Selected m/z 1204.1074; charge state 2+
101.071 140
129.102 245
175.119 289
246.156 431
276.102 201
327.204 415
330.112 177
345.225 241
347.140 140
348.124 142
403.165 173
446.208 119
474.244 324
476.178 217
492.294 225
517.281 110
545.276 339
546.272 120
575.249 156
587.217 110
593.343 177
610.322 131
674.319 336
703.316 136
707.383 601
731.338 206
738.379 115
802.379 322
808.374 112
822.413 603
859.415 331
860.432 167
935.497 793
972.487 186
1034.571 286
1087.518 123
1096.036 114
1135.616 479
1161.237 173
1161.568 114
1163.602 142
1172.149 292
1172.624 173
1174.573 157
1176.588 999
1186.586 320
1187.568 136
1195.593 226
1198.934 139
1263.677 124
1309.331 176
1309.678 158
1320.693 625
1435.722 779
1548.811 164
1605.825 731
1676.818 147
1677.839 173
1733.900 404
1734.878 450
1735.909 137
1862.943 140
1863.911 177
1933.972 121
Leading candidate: VVQM[Oxidation]AEGAGIDGQTVLDNTFVAR
Estimated confidence: secure
Formula: C102H167N29O36S; Monoisotopic mass: 2406.1849 Da; Matched intensity: 66%; Backbone bonds with an ion: 20 of 22; Organism: Methanococcus maripaludis; Observed mass: 2406.200 Da; Residues whose order the peaks leave open: V1-Q3
What each peak is: {"175.12": "y1", "246.16": "y2", "345.23": "y3", "492.29": "y4", "593.34": "y5", "707.38": "y6", "822.41": "y7", "935.50": "y8", "1034.57": "y9", "1135.62": "y10", "1263.68": "y11", "1320.69": "y12", "1435.72": "y13", "1548.81": "y14", "1605.83": "y15", "1733.90": "y17", "1862.94": "y18", "1933.97": "y19", "327.20": "b3", "474.24": "b4", "545.28": "b5", "674.32": "b6", "731.34": "b7", "802.38": "b8", "972.49": "b10", "1087.52": "b11", "1096.04": "y21-H2O^2+", "610.32": "b6-CH4SO", "738.38": "b8-CH4SO", "517.28": "a5", "1195.59": "prec-NH3^2+", "276.10": "int. QM[Oxidation]", "330.11": "int. M[Oxidation]AE-H2O", "347.14": "int. QM[Oxidation]A", "348.12": "int. M[Oxidation]AE", "446.21": "int. VQM[Oxidation]A", "101.07": "Q immonium"}

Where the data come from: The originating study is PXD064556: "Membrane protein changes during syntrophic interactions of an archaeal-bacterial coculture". The study covers Nitratidesulfovibrio vulgaris str. Hildenborough and Methanococcus maripaludis S2. Experimental condition: treatment: monoculture; material: whole cells; medium: CCMA medium, anaerobic, 37 °C; time: stationary phase. Digestion enzyme: trypsin. The mass spectrometer used was Orbitrap Exploris 480, with HCD as the fragmentation method.